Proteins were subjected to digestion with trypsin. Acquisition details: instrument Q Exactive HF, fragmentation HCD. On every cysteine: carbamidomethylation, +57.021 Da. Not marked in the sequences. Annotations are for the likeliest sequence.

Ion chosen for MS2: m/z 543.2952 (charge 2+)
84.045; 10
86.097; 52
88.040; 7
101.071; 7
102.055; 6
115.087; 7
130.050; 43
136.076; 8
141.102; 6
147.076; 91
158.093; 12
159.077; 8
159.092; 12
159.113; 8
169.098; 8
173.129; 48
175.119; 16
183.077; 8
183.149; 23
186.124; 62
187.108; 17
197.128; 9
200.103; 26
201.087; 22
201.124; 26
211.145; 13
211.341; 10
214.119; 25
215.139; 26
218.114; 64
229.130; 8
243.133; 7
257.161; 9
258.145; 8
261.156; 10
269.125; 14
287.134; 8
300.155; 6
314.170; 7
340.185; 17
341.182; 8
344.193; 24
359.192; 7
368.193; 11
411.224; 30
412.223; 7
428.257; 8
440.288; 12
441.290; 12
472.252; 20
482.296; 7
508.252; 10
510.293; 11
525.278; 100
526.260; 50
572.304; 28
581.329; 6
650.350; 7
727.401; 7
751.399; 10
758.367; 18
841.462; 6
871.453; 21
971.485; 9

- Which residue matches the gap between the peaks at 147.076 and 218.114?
  The interval measures 71.038 and matches alanine (A), residue mass 71.037.

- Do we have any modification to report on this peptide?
  Nope.

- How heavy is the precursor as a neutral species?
  1084.576 Da [(m/z − 1.00728) × 2].

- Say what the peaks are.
  147.076 (y1); 218.114 (y2); 727.401 (y7); 201.124 (b2); 258.145 (b3); 359.192 (b4); 130.050 (y1-NH3); 200.103 (y2-H2O); 201.087 (y2-NH3); 300.155 (y3-NH3); 341.182 (b4-H2O); 751.399 (b8-H2O); 173.129 (a2); 314.170 (int(IEA)); 340.185 (int(PIE)); 411.224 (int(PIEA)); 510.293 (int(PIEAV)); 581.329 (int(PIEAVA)); 84.045 (imm. E-H2O); 86.097 (imm. L/I); 101.071 (imm. Q); 102.055 (imm. E)

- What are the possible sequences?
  {"SLGTPIEAVAQ": "99%"}

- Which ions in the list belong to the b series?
  b2, b3 and b4.

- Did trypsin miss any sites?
  Zero missed sites.